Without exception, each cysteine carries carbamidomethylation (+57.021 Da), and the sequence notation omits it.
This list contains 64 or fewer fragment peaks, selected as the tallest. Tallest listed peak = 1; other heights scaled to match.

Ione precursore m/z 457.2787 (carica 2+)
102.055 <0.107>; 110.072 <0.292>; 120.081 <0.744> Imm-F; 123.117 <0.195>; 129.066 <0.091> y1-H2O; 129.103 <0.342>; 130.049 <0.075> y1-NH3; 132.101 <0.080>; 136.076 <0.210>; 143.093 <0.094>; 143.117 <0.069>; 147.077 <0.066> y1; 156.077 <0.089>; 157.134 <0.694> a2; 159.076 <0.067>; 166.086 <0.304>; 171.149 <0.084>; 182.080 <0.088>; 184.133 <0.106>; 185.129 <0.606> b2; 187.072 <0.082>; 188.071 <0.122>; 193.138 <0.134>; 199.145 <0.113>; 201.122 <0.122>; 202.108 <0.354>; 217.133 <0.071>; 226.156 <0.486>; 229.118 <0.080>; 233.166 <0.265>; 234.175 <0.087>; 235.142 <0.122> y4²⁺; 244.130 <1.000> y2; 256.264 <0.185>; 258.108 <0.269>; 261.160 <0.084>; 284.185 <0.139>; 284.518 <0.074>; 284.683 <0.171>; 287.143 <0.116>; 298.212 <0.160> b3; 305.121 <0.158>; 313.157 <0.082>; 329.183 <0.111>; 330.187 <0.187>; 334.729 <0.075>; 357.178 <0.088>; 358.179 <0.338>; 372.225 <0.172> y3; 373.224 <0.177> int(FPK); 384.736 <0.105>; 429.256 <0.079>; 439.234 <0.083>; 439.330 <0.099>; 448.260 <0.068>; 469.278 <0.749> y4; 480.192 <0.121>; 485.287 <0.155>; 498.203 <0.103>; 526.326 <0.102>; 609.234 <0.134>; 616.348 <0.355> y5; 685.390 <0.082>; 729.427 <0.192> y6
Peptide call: ALLFPKPQ [99%]
Modified residues: none; Theoretical neutral mass: 912.5433 Da; Matched intensity: 42%; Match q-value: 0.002; Species: Homo sapiens; Measured neutral mass: 912.543 Da; Order taken from the database: A1-L2

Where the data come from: Sample: Homo sapiens. Sample details: material: sperm; extract: acid-extracted protamines, gel bands of protamine 1 and 2. The protein sample was treated with chymotrypsin for digestion. Data acquired on Orbitrap Fusion Lumos.